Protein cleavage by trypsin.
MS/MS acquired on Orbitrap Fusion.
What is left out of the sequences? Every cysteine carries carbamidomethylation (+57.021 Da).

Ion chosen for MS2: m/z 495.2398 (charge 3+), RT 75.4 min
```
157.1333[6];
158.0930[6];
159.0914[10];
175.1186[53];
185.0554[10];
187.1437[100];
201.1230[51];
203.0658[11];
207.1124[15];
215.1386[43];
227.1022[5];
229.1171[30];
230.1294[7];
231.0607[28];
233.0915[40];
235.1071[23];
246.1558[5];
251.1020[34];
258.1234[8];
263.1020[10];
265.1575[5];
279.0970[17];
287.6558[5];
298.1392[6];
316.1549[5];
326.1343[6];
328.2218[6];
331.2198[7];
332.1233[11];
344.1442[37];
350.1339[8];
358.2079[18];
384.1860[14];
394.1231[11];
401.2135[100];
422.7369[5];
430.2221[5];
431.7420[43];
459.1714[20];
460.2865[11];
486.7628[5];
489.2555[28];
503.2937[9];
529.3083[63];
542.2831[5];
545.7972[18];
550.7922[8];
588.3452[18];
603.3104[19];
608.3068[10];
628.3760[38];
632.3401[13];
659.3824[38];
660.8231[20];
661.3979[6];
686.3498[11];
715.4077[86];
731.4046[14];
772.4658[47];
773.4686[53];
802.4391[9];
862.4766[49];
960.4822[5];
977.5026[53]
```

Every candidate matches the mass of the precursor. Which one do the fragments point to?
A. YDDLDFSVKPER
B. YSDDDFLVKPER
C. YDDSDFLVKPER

YDDLDFSVKPER (A). How many b and y ions match? 16 for A, 7 for B and 10 for C.

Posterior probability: 99%
Labelled peaks: 158.0930: y(1)-NH3 | 175.1186: y(1) | 201.1230: internal-DL-CO | 203.0658: internal-DD-CO | 207.1124: internal-FS-CO | 227.1022: internal-PE | 229.1171: internal-DL | 231.0607: internal-DD | 235.1071: internal-FS | 251.1020: a(2) | 263.1020: internal-DF | 265.1575: y(4)++ | 279.0970: b(2) | 332.1233: internal-DFS-H2O | 344.1442: internal-DDL | 350.1339: internal-DFS | 358.2079: y(6)++ | 384.1860: y(3)-NH3 | 394.1231: b(3) | 401.2135: y(3) | 422.7369: y(7)-H2O++ | 431.7420: y(7)++ | 459.1714: internal-DDLD | 489.2555: y(8)++ | 529.3083: y(4) | 545.7972: y(9)++ | 603.3104: y(10)++ | 628.3760: y(5) | 660.8231: y(11)++ | 715.4077: y(6) | 862.4766: y(7) | 960.4822: y(8)-NH3 | 977.5026: y(8)
Another precursor seems to contribute: TLLAQTLAR, charge 2, m/z 493.80; its peaks: 215.1386: b(2) | 246.1558: y(2) | 328.2218: b(3) | 460.2865: y(4) | 588.3452: y(5) | 659.3824: y(6) | 772.4658: y(7)